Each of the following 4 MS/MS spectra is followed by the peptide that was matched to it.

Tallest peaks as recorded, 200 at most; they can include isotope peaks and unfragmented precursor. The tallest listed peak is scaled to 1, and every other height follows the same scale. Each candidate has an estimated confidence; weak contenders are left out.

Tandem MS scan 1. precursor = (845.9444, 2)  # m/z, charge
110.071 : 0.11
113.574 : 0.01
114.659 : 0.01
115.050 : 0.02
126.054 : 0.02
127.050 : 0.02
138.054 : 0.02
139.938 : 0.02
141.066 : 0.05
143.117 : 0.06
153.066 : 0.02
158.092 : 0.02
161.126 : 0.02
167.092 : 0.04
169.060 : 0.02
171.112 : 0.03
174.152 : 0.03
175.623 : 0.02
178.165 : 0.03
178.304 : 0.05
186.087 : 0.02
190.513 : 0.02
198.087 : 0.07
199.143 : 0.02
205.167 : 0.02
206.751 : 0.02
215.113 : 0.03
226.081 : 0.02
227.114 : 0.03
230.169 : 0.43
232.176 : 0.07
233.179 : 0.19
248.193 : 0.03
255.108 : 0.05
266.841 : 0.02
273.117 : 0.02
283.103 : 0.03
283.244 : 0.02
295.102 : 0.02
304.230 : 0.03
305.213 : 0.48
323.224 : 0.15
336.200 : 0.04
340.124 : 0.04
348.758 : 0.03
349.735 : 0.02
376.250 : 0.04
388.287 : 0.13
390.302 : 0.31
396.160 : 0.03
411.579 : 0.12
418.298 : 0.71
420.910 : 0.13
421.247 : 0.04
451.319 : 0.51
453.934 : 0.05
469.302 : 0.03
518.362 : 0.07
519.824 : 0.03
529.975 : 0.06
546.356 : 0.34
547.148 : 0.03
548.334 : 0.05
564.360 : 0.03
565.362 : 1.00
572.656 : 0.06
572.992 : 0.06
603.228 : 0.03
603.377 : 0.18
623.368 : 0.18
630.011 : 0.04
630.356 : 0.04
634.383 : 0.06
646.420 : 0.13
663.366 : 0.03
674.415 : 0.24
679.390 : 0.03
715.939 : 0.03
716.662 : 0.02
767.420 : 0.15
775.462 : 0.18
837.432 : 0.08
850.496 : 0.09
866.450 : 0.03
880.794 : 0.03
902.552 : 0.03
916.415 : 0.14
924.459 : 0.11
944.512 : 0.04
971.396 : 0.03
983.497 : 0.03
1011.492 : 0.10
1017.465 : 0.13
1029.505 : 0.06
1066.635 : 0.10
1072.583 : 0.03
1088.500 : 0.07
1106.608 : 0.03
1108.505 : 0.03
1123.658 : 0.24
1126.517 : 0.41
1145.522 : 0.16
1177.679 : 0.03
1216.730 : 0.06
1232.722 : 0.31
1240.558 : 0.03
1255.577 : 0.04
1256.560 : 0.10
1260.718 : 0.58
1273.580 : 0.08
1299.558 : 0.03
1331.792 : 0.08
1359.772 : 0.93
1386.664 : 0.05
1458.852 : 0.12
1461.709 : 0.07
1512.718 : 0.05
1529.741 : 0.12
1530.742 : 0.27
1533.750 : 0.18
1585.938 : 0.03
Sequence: [+304.2071]-LQGATC[+45.9877]SN[+0.9840]NK[+304.2071] (confidence 90%)
Assignments:
158.092  QG-CO internal
186.087  QG internal
305.213  intact tag
390.302  a1
418.298  b1
451.319  y1
518.362  a2
546.356  b2
548.334  y2-NH3
565.362  y2
603.377  b3
646.420  a4
663.366  y3-NH3
674.415  b4
767.420  y4
775.462  b5
837.432  precursor-NH3^2
916.415  y5
924.459  b6
983.497  a7
1011.492  b7
1017.465  y6
1088.500  y7
1108.505  b8-H2O
1126.517  b8
1145.522  y8
1240.558  b9
1255.577  y9-H2O
1256.560  y9-NH3
1273.580  y9

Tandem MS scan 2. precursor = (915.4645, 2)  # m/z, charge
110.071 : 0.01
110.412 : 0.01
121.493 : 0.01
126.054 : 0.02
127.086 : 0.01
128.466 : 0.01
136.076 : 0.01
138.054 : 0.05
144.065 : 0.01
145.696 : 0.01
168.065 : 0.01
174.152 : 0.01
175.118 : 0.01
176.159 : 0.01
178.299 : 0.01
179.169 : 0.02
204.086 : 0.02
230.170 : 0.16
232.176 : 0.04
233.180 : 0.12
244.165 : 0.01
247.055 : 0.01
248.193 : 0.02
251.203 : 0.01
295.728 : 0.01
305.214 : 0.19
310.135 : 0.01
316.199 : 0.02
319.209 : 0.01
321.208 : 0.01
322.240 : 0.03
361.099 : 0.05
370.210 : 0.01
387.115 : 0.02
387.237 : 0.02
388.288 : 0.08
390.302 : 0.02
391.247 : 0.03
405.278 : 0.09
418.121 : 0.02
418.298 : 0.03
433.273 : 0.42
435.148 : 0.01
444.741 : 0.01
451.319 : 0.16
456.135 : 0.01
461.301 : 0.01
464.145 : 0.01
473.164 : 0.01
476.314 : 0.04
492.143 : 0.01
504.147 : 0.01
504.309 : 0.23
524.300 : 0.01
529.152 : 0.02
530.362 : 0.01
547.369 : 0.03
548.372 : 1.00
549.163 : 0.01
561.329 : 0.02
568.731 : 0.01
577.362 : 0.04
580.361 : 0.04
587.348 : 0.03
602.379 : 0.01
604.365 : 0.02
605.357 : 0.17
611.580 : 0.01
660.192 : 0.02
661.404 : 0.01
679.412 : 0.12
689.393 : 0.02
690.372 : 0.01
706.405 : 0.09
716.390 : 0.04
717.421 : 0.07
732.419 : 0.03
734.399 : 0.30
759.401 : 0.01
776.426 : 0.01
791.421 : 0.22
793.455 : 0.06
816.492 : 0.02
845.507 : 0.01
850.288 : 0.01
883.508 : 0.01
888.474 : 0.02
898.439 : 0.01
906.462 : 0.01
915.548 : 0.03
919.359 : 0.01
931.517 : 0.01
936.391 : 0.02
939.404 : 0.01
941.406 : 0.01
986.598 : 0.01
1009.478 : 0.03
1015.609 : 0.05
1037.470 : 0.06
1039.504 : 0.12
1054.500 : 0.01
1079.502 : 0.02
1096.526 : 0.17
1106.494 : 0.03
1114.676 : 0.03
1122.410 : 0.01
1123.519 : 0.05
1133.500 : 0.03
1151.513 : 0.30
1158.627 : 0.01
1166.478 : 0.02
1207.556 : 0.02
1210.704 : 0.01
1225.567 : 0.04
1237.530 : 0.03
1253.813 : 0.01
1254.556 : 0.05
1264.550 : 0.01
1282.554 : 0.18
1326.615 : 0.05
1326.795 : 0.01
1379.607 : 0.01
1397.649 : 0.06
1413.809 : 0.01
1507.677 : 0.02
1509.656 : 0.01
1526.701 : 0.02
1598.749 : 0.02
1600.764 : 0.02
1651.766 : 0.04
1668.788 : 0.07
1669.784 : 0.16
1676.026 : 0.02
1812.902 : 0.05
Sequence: [+304.2071]-QATEGPC[+45.9877]NMPK[+304.2071] (confidence 90%)
Assignments:
247.055  PC[+45.9877] internal
305.214  intact tag
361.099  PC[+45.9877]N internal
405.278  a1
418.121  GPC[+45.9877]N internal
433.273  b1
451.319  y1
476.314  a2
492.143  PC[+45.9877]NM internal
504.309  b2
530.362  y2-H2O
548.372  y2
577.362  a3
587.348  b3-H2O
605.357  b3
661.404  y3-H2O
679.412  y3
706.405  a4
716.390  b4-H2O
734.399  b4
776.426  y4-NH3
791.421  b5
793.455  y4
888.474  b6
906.462  precursor-H2O^2
1009.478  a7
1037.470  b7
1039.504  y6
1079.502  y7-NH3
1096.526  y7
1123.519  a8
1133.500  b8-H2O
1151.513  b8
1207.556  y8-H2O
1225.567  y8
1254.556  a9
1264.550  b9-H2O
1282.554  b9
1326.615  y9
1379.607  b10
1397.649  y10

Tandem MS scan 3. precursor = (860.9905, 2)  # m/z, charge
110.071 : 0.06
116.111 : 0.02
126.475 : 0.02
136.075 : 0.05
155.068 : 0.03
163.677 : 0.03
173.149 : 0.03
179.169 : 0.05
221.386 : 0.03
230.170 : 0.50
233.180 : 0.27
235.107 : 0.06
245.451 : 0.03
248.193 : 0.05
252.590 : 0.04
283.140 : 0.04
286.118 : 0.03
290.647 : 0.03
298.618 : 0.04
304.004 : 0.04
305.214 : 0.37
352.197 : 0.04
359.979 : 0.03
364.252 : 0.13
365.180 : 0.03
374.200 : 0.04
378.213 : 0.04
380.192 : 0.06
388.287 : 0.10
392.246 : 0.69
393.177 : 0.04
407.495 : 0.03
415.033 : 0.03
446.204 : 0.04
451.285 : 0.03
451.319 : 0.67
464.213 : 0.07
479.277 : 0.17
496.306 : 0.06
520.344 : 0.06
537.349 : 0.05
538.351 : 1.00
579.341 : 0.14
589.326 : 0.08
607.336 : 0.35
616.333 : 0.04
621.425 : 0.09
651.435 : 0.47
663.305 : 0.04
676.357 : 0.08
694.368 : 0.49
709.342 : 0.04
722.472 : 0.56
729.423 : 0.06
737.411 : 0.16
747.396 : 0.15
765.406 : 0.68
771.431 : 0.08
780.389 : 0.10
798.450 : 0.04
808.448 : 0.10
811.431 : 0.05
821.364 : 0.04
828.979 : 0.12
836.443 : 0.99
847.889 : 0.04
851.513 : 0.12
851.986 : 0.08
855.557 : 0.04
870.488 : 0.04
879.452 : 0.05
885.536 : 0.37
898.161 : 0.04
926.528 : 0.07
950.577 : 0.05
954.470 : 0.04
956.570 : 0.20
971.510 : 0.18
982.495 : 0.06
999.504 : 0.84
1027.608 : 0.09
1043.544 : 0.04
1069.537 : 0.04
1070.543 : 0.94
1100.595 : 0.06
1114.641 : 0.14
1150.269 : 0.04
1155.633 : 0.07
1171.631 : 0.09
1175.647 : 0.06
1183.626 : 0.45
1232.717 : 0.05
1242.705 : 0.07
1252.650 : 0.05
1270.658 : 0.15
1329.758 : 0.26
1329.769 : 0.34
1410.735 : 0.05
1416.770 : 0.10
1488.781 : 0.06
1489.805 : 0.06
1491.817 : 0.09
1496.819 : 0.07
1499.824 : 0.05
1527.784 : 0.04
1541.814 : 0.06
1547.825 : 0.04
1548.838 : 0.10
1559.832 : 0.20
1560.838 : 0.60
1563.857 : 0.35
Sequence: [TMTpro]-SSQSAAYAISK[TMTpro] (confidence 99%)
Assignments:
136.075  Y immonium
235.107  AY internal
305.214  intact tag
364.252  a1
392.246  b1
393.177  SAAY internal
451.285  a2
451.319  y1
479.277  b2
520.344  y2-H2O
538.351  y2
579.341  a3
589.326  b3-H2O
607.336  b3
651.435  y3
676.357  b4-H2O
694.368  b4
722.472  y4
737.411  a5
747.396  b5-H2O
765.406  b5
808.448  a6
836.443  b6
851.986  precursor-H2O^2
885.536  y5
956.570  y6
971.510  a7
999.504  b7
1027.608  y7
1070.543  b8
1114.641  y8
1155.633  a9
1183.626  b9
1242.705  y9
1252.650  b10-H2O
1270.658  b10

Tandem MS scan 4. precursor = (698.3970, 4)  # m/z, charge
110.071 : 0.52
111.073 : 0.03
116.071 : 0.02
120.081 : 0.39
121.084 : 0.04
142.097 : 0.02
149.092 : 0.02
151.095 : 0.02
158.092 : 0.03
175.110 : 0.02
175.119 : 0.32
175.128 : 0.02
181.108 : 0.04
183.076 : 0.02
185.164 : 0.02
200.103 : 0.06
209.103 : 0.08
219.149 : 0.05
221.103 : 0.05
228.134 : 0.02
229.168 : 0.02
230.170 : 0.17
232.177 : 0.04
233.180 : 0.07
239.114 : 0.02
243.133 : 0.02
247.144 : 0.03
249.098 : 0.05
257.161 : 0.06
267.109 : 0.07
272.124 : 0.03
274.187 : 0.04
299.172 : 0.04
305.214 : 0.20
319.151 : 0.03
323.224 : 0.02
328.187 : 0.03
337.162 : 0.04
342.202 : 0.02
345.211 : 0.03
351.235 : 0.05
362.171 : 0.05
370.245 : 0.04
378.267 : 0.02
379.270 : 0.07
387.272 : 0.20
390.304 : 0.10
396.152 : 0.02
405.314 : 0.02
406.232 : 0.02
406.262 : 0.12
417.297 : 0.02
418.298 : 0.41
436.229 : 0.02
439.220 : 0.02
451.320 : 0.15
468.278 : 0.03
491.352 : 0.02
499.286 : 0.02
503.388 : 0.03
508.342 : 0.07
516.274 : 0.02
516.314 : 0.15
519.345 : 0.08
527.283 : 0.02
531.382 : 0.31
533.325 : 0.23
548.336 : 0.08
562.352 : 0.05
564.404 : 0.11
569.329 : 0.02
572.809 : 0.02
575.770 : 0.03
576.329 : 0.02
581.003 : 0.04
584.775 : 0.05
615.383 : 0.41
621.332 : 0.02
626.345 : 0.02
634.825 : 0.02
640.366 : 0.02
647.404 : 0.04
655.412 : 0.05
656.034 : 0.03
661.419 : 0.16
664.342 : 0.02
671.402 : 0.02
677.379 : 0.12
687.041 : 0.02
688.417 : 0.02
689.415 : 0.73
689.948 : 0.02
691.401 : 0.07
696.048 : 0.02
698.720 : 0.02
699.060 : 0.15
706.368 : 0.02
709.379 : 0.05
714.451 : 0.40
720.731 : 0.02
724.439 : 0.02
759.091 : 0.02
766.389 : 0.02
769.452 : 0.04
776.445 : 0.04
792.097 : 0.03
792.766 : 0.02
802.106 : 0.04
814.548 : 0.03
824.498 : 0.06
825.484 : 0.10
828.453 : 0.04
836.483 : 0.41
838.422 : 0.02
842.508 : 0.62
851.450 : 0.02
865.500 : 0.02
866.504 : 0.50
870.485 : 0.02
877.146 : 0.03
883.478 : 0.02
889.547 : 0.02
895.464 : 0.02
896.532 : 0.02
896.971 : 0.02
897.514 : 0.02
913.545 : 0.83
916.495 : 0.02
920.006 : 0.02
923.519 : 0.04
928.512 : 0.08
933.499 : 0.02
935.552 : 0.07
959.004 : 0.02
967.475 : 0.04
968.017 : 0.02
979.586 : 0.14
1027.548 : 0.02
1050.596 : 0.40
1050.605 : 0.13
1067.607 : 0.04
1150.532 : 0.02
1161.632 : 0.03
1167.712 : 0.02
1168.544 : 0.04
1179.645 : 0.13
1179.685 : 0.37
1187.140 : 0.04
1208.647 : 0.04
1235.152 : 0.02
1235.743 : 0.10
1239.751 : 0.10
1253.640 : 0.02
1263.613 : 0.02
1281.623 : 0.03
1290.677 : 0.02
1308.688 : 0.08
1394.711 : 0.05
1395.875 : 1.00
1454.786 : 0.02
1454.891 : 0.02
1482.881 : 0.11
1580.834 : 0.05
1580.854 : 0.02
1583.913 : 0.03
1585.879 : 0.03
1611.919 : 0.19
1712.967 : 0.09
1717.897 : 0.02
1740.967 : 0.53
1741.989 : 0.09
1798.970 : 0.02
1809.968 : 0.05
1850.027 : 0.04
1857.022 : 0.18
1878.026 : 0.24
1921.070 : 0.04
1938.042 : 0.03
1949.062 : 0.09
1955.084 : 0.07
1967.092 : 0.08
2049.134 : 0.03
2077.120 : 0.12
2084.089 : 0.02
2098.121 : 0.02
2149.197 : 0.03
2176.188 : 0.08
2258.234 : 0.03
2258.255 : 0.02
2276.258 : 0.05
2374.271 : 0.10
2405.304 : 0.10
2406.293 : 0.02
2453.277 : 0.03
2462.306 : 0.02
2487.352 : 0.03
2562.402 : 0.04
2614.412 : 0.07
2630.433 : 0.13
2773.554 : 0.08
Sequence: [TMTpro]-IN[Deamidated]GVFVDK[TMTpro]EEHAQVVELVR (confidence 99%)
Assignments:
110.071  H immonium
111.073  H immonium+i
120.081  F immonium
121.084  F immonium+i
158.092  y1-NH3
175.119  y1
181.108  HA-CO internal
200.103  AQ internal
209.103  HA internal
219.149  VF-CO internal
228.134  QV internal
239.114  EH-CO internal
243.133  EL internal
247.144  VF internal
249.098  EH-H2O internal
257.161  y2-NH3
267.109  EH internal
272.124  N[Deamidated]GV internal
274.187  y2
299.172  AQV internal
305.214  intact tag
328.187  VVE internal
337.162  HAQ internal
342.202  VEL internal
362.171  FVD internal
370.245  y3-NH3
387.272  y3
390.304  a1
396.152  EEH internal
418.298  b1
436.229  HAQV internal
499.286  y4-NH3
516.314  y4
533.325  b2
548.336  DK[TMTpro] internal
562.352  a3
581.003  y12^3
615.383  y5
647.404  VDK[TMTpro] internal
661.419  a4
671.402  b4-H2O
677.379  DK[TMTpro]E internal
689.415  b4
714.451  y6
759.091  b15^3
776.445  VDK[TMTpro]E internal
802.106  b16^3
824.498  y7-H2O
825.484  y7-NH3
828.453  K[TMTpro]EEH internal
836.483  b5
842.508  y7
913.545  y8
920.006  y13-NH3^2
928.512  y13^2
935.552  b6
1050.605  y9
1161.632  y10-H2O
1179.645  y10
1187.140  y18^2
1290.677  y11-H2O
1308.688  y11
1454.891  a8
1482.881  b8
1611.919  b9
1712.967  a10
1740.967  b10
1850.027  a11
1878.026  b11
1921.070  a12
1949.062  b12
1955.084  y14
2049.134  a13
2077.120  b13
2176.188  b14
2258.234  b15-NH3
2258.255  y17

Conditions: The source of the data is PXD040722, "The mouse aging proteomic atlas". The sample was taken from Mus musculus. Tissue pulverised in liquid nitrogen; whole-tissue lysate in Laemmli buffer or low-soluble fraction after SDS/water washes; S-Trap trypsin digestion, TMT16plex labelling, high-pH RP fractionation; nano-LC C18 on Orbitrap Fusion Lumos, positive DDA. The enzyme used for digestion was trypsin. Instrument = Orbitrap Fusion Lumos.